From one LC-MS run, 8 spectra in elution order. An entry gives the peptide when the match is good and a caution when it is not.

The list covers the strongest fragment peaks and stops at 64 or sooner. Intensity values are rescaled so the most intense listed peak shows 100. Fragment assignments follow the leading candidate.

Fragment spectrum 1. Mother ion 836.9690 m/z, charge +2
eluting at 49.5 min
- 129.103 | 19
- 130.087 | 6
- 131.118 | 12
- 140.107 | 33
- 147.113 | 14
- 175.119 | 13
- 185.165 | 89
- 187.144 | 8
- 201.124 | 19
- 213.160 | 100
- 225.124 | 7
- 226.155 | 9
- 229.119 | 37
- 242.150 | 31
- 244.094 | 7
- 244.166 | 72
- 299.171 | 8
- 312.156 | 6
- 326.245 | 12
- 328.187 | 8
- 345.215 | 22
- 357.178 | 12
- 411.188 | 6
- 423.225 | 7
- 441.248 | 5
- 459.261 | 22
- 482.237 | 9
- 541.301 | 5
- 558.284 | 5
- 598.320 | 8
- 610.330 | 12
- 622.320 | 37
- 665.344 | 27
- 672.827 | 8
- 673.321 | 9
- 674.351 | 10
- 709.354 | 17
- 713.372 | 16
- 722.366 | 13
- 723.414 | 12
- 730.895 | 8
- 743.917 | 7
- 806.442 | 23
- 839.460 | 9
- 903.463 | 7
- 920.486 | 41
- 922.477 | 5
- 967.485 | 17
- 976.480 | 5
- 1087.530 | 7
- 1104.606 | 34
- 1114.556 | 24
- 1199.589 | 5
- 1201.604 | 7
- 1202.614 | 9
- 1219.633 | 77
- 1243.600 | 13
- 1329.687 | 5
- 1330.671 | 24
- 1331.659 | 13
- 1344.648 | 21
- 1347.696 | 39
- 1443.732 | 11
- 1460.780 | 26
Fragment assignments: 147.113 -> y1+, 244.166 -> y2+, 345.215 -> y3+, 459.261 -> y4+, 622.320 -> y5+, 806.442 -> y6+, 920.486 -> y7+, 1104.606 -> y8+, 1219.633 -> y9+, 1347.696 -> y10+, 674.351 -> y10++, 1460.780 -> y11+, 730.895 -> y11++, 213.160 -> b2+, 326.245 -> b3+, 129.103 -> y1-H2O+, 130.087 -> y1-NH3+, 226.155 -> y2-H2O+, 328.187 -> y3-NH3+, 441.248 -> y4-H2O+, 903.463 -> y7-NH3+, 1202.614 -> y9-NH3+, 1329.687 -> y10-H2O+, 1330.671 -> y10-NH3+, 665.344 -> y10-H2O++, 185.165 -> a2+, 242.150 -> internal IQ, 244.094 -> internal QD, 299.171 -> internal K(+56.03)N, 357.178 -> internal IQD, 541.301 -> internal IQDK(+56.03), 598.320 -> internal DK(+56.03)NK(+56.03)
Best hit: LVIQDK(+56.03)NK(+56.03)YNTPK, high, 90%
Molecular formula: C76H125N19O23
Calculated mass: 1671.9196 Da
Matched intensity: 68%
Bonds covered: 11 of 12
Order not fixed by the main ion series: L1-V2

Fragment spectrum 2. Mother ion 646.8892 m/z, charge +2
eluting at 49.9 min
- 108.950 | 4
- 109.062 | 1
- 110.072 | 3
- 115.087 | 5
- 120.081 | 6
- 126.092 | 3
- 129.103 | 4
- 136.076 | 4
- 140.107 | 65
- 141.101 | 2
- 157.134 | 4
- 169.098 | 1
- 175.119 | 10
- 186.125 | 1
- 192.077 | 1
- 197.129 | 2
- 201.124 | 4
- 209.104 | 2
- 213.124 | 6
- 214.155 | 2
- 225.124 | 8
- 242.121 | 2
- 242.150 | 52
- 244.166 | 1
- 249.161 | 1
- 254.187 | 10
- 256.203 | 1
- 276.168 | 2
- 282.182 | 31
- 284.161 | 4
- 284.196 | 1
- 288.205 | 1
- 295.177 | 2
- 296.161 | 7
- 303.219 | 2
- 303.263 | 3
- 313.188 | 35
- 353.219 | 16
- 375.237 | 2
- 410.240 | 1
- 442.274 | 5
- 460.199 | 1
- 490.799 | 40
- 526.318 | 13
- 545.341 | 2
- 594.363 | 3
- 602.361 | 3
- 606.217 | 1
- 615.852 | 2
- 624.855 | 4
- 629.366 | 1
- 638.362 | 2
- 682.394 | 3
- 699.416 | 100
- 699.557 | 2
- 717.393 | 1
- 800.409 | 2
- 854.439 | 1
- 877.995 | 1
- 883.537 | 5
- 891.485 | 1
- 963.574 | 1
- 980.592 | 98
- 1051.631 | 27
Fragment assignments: 175.119 -> y1+, 288.205 -> y2+, 375.237 -> y3+, 545.341 -> y5+, 602.361 -> y6+, 699.416 -> y7+, 883.537 -> y8+, 442.274 -> y8++, 980.592 -> y9+, 490.799 -> y9++, 1051.631 -> y10+, 526.318 -> y10++, 242.150 -> b2+, 313.188 -> b3+, 410.240 -> b4+, 594.363 -> b5+, 682.394 -> y7-NH3+, 225.124 -> b2-NH3+, 295.177 -> b3-H2O+, 296.161 -> b3-NH3+, 214.155 -> a2+, 141.101 -> internal AP-CO, 169.098 -> internal AP, 201.124 -> internal LS, 254.187 -> internal PK(+56.03)-CO, 282.182 -> internal PK(+56.03), 353.219 -> internal K(+56.03)AP
Best hit: GK(+56.03)APK(+56.03)PGGLSLR, high, 90%
Molecular formula: C58H101N17O16
Calculated mass: 1291.7612 Da
Matched intensity: 76%
Bonds covered: 9 of 11
Order not fixed by the main ion series: G1-K2, G8-L9

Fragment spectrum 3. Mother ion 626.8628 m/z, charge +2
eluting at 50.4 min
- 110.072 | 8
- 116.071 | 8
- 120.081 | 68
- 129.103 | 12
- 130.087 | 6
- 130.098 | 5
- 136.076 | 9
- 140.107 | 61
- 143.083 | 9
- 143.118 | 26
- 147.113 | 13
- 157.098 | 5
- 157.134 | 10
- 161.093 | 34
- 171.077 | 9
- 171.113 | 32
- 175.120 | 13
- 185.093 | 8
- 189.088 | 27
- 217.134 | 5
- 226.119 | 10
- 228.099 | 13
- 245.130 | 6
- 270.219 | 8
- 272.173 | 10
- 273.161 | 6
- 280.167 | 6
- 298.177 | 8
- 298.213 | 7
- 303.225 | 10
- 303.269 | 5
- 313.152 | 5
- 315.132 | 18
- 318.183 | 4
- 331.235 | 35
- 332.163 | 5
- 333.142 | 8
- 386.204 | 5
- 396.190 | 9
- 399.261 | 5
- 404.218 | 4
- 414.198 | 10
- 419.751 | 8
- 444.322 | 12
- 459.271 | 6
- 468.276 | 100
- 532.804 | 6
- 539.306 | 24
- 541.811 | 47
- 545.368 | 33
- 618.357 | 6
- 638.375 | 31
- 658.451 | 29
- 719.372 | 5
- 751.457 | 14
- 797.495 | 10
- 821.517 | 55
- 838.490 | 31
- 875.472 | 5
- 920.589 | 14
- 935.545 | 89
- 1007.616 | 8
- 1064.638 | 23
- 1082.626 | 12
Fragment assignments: 147.113 -> y1+, 331.235 -> y2+, 444.322 -> y3+, 545.368 -> y4+, 658.451 -> y5+, 821.517 -> y6+, 920.589 -> y7+, 1007.616 -> y8+, 1064.638 -> y9+, 189.088 -> b2+, 333.142 -> b4+, 129.103 -> y1-H2O+, 130.087 -> y1-NH3+, 171.077 -> b2-H2O+, 228.099 -> b3-H2O+, 315.132 -> b4-H2O+, 414.198 -> b5-H2O+, 161.093 -> a2+, 399.261 -> internal TLK(+56.03), 136.076 -> immonium Y
Best hit: TSGSVYITLK(+56.03)K, high, 90%
Molecular formula: C57H97N13O18
Calculated mass: 1251.7075 Da
Matched intensity: 33%
Bonds covered: 9 of 10
Order not fixed by the main ion series: T1-S2

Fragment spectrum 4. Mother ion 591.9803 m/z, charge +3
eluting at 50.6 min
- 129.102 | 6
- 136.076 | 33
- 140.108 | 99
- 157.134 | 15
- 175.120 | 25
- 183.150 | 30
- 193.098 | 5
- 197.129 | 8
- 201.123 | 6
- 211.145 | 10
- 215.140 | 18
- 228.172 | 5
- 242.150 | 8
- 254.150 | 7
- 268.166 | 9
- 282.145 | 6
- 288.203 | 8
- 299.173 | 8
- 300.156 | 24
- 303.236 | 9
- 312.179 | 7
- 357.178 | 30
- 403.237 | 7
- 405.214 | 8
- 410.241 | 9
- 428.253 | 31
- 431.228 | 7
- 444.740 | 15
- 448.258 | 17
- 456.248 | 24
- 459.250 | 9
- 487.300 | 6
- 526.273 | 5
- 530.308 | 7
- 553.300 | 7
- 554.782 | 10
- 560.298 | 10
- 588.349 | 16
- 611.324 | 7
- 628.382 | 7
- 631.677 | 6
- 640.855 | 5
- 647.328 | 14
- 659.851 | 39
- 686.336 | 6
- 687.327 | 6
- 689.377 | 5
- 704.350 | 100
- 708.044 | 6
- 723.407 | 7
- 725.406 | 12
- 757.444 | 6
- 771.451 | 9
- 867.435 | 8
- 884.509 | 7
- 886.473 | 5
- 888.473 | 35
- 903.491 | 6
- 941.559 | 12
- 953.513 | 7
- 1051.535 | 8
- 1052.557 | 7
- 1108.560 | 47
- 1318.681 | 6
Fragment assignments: 175.120 -> y1+, 312.179 -> y2+, 459.250 -> y3+, 560.298 -> y4+, 647.328 -> y5+, 704.350 -> y6+, 888.473 -> y7+, 444.740 -> y7++, 1051.535 -> y8+, 526.273 -> y8++, 1108.560 -> y9+, 554.782 -> y9++, 611.324 -> y10++, 659.851 -> y11++, 300.156 -> b2+, 357.178 -> b3+, 456.248 -> b4+, 553.300 -> b5+, 723.407 -> b7+, 886.473 -> b8+, 686.336 -> y6-H2O+, 687.327 -> y6-NH3+, 282.145 -> b2-H2O+, 157.134 -> a1+, 428.253 -> a4+, 183.150 -> internal PI-CO, 197.129 -> internal VP, 211.145 -> internal PI, 242.150 -> internal K(+56.03)G, 254.150 -> internal GVP, 268.166 -> internal PIG, 405.214 -> internal GYK(+56.03), 431.228 -> internal PIGY, 136.076 -> immonium Y
Best hit: K(+56.03)DGVPIGYK(+56.03)GSTFHR, low, 45%; or (+56.03)-KDGVPIGYK(+56.03)GSTFHR, low, 45%
The doubt is over which residue is modified.

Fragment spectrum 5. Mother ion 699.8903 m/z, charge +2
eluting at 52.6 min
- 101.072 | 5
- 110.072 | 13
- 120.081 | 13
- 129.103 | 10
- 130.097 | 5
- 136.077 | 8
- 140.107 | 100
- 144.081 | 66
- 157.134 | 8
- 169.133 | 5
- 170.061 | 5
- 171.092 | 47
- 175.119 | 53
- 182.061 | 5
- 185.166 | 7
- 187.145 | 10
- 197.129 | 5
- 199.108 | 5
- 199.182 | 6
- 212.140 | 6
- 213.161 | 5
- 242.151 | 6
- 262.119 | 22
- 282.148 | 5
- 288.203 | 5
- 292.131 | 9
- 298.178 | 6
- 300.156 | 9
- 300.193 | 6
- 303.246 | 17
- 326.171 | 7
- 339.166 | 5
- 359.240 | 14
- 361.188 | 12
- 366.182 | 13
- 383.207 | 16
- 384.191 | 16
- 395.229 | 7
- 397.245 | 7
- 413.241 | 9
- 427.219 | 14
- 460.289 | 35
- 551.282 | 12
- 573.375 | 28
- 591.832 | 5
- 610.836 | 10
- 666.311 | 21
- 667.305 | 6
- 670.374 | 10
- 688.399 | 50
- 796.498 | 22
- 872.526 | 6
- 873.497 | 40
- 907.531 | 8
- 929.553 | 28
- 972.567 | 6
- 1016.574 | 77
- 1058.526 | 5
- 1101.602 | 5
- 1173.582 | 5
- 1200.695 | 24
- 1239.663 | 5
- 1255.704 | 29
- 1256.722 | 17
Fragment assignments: 175.119 -> y1+, 873.497 -> y8+, 972.567 -> y9+, 1101.602 -> y10+, 199.108 -> b2+, 298.178 -> b3+, 427.219 -> b4+, 591.832 -> y11-H2O++, 120.081 -> immonium F
Best hit: TPVEVPVGGFK(+56.03)GR, low, 40%

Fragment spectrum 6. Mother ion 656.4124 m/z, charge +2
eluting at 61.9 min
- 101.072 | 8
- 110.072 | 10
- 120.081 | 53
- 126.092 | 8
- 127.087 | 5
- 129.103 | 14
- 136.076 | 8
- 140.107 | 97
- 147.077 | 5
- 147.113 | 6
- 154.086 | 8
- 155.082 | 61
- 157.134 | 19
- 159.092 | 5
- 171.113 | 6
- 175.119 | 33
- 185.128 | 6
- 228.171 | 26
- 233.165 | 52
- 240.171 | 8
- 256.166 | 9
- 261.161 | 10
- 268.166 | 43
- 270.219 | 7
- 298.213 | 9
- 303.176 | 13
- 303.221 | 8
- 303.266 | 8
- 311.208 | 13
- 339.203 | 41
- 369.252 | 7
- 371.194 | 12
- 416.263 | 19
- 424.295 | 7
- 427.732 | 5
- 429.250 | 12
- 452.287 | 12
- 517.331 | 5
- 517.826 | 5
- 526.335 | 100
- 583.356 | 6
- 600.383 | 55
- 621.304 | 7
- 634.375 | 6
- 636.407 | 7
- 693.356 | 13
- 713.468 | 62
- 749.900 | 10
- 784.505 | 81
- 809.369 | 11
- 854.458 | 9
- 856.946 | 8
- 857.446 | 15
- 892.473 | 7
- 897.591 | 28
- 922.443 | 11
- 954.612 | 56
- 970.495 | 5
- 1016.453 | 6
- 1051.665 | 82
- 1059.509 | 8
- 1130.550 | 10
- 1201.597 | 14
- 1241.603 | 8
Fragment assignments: 175.119 -> y1+, 303.176 -> y2+, 416.263 -> y3+, 600.383 -> y4+, 713.468 -> y5+, 784.505 -> y6+, 897.591 -> y7+, 954.612 -> y8+, 1051.665 -> y9+, 526.335 -> y9++, 261.161 -> b2+, 583.356 -> y4-NH3+, 517.826 -> y9-NH3++, 233.165 -> a2+, 127.087 -> internal PG-CO, 155.082 -> internal PG, 157.134 -> internal LA-CO, 171.113 -> internal GL, 185.128 -> internal LA, 268.166 -> internal PGL, 270.219 -> internal IK(+56.03)-CO, 298.213 -> internal IK(+56.03), 339.203 -> internal PGLA, 369.252 -> internal AIK(+56.03), 452.287 -> internal PGLAI, 636.407 -> internal PGLAIK(+56.03), 101.072 -> immonium Q, 120.081 -> immonium F
Best hit: LFPGLAIK(+56.03)IQR, high, 90%
Molecular formula: C63H106N16O14
Calculated mass: 1310.8074 Da
Matched intensity: 68%
Bonds covered: 9 of 10
Order not fixed by the main ion series: L1-F2

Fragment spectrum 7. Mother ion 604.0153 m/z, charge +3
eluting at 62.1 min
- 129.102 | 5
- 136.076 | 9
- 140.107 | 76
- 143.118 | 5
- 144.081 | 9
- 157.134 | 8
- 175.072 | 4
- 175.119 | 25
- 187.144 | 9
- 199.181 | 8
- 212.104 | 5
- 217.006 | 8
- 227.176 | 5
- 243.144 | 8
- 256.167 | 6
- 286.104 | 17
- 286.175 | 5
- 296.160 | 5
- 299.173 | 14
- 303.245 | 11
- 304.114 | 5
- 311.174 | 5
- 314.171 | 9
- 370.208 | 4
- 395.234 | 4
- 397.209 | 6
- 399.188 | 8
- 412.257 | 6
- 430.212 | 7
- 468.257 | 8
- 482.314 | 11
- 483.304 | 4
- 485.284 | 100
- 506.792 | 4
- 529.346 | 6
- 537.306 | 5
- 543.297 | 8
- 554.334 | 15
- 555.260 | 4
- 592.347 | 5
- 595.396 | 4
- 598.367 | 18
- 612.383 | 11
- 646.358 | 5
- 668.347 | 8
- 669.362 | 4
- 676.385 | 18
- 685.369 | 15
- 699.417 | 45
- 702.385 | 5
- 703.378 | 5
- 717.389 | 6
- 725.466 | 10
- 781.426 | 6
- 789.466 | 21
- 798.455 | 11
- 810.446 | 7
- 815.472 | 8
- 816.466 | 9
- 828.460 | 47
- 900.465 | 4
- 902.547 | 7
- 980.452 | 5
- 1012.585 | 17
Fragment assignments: 175.119 -> y1+, 485.284 -> y4+, 243.144 -> y4++, 598.367 -> y5+, 699.417 -> y6+, 828.460 -> y7+, 1012.585 -> y8+, 506.792 -> y8++, 256.167 -> b3+, 370.208 -> b4+, 554.334 -> b5+, 685.369 -> b6+, 798.455 -> b7+, 468.257 -> y4-NH3+, 810.446 -> y7-H2O+, 537.306 -> b5-NH3+, 668.347 -> b6-NH3+, 781.426 -> b7-NH3+, 703.378 -> b12-NH3++, 212.104 -> internal PN, 286.175 -> internal K(+56.03)E-CO, 296.160 -> internal K(+56.03)E-H2O, 299.173 -> internal NK(+56.03), 311.174 -> internal PNV, 314.171 -> internal K(+56.03)E, 412.257 -> internal INK(+56.03), 430.212 -> internal NK(+56.03)M, 543.297 -> internal INK(+56.03)M
Best hit: AAINK(+56.03)MIK(+56.03)ETLPNVR, high, 90%
Molecular formula: C80H140N22O23S
Calculated mass: 1809.0182 Da
Matched intensity: 55%
Bonds covered: 10 of 14
Order not fixed by the main ion series: A1-I3, P12-V14

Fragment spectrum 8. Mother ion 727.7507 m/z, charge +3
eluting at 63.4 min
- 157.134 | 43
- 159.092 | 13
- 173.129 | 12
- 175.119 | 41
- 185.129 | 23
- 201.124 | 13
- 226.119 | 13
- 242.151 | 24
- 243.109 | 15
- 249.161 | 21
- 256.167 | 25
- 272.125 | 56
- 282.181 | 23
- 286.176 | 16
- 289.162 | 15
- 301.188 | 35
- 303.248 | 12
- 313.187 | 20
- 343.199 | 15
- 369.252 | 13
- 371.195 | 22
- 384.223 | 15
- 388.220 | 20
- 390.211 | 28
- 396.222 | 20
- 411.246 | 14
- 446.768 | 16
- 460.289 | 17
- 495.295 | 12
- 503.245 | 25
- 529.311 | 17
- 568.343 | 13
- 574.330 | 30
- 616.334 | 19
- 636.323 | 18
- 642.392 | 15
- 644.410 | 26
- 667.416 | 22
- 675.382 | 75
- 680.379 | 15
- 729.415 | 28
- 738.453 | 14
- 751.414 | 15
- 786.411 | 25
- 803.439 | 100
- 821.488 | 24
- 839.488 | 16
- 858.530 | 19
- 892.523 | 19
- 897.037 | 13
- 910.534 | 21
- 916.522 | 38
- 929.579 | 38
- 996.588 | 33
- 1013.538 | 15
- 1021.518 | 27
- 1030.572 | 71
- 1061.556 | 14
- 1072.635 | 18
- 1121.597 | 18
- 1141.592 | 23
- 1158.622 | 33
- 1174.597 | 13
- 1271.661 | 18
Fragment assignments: 175.119 -> y1+, 289.162 -> y2+, 390.211 -> y3+, 574.330 -> y4+, 675.382 -> y5+, 803.439 -> y6+, 916.522 -> y7+, 1030.572 -> y8+, 1158.622 -> y9+, 185.129 -> b2+, 256.167 -> b3+, 568.343 -> b5+, 667.416 -> b6+, 738.453 -> b7+, 839.488 -> b8+, 910.534 -> b9+, 786.411 -> y6-NH3+, 1013.538 -> y8-NH3+, 1141.592 -> y9-NH3+, 821.488 -> b8-H2O+, 411.246 -> b8-H2O++, 892.523 -> b9-H2O+, 446.768 -> b9-H2O++, 157.134 -> a2+, 242.151 -> internal LQ, 243.109 -> internal QN, 286.176 -> internal TK(+56.03), 313.187 -> internal K(+56.03)Q, 343.199 -> internal LQT, 369.252 -> internal LAK(+56.03), 384.223 -> internal AK(+56.03)Q
Best hit: ALAK(+56.03)QVATALQNLQTK(+56.03)TNR, high, 90%
Molecular formula: C94H165N29O30
Calculated mass: 2180.2277 Da
Matched intensity: 56%
Bonds covered: 16 of 18
Order not fixed by the main ion series: A1-L2, K4-Q5

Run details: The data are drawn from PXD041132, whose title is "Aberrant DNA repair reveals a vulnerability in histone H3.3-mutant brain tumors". Biological source: Homo sapiens. Conditions of this sample: strain: U2OS; material: cells (histone gel bands from total extract). Digestion was done with trypsin. Acquisition details: instrument Q Exactive HF, fragmentation HCD.